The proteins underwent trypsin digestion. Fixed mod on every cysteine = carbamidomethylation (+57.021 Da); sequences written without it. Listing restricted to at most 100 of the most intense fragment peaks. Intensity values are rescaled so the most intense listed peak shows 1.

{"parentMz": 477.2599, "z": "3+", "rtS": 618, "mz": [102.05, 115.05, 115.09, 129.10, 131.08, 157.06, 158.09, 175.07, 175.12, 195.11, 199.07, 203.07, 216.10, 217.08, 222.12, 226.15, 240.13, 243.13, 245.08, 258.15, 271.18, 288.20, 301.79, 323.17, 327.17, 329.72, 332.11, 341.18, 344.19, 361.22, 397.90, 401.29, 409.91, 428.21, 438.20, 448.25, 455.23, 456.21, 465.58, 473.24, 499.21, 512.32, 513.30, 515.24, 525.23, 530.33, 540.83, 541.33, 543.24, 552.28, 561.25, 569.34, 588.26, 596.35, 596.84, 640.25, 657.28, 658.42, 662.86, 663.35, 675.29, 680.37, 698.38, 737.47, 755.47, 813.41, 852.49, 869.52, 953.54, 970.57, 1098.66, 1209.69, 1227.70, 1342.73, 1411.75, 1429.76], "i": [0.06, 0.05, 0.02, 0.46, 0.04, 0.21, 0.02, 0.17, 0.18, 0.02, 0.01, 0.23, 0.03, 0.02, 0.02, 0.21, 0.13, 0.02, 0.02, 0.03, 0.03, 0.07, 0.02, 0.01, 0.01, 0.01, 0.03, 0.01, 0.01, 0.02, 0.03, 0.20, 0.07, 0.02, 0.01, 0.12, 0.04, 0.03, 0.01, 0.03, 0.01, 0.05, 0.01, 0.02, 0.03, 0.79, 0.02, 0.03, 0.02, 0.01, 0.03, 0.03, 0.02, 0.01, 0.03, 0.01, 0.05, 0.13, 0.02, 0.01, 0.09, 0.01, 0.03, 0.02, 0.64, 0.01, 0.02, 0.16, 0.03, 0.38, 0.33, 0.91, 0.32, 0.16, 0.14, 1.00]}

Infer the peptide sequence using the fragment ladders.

Given a precursor m/z of 477.2599 and a charge of 3+, the neutral mass equals 1428.758 Da.

y ladder, read from the C-terminal end, beginning with water plus a proton (19.018):
y1 175.12: +156.10 = R
y2 288.20: +113.08 = L/I
y3 401.29: +113.09 = L/I
y4 530.33: +129.04 = E
y5 658.42: +128.09 = K
y6 755.47: +97.05 = P
y7 869.52: +114.05 = N
y8 970.57: +101.05 = T
y9 1098.66: +128.09 = K
y10 1227.70: +129.04 = E
y11 1342.73: +115.03 = D
From the end of the y ladder to the whole peptide (MH+): 87.04 = S

The b-ion series, read from the N-terminus, with a start of 1.007 (one proton):
b2 203.07: +202.06 = a gap that may be A + M, or D + S (this step gives no order)
b3 332.11: +129.04 = E
b5 561.25: +229.14 = a gap that may be K + T (this step gives no order)
b6 675.29: +114.04 = N

Peptide matched to the spectrum: SDEKTNPKELIR, computed mass 1428.757 Da. Note that the steps do not separate L from I.

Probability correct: 99%
Peak identities:
y1-17: 158.09
a2: 175.07
y1: 175.12
b2: 203.07
TN internal: 216.10
DE-28 internal: 217.08
PK internal: 226.15
EK-18 internal: 240.13
EL internal: 243.13
DE internal: 245.08
EK internal: 258.15
y2-17: 271.18
y2: 288.20
y5^2: 329.72
b3: 332.11
KTN internal: 344.19
y3: 401.29
y10^3: 409.91
y11^3: 448.25
EKTN internal: 473.24
y4-18: 512.32
y4-17: 513.30
b9^2: 515.24
y4: 530.33
y9-18^2: 540.83
y9-17^2: 541.33
b5-18: 543.24
b5: 561.25
b6-18: 657.28
y5: 658.42
y11-18^2: 662.86
y11-17^2: 663.35
b6: 675.29
y6-18: 737.47
y6: 755.47
y7-17: 852.49
y7: 869.52
y8-17: 953.54
y8: 970.57
y9: 1098.66
y10-18: 1209.69
y10: 1227.70
y11: 1342.73
parent: 1429.76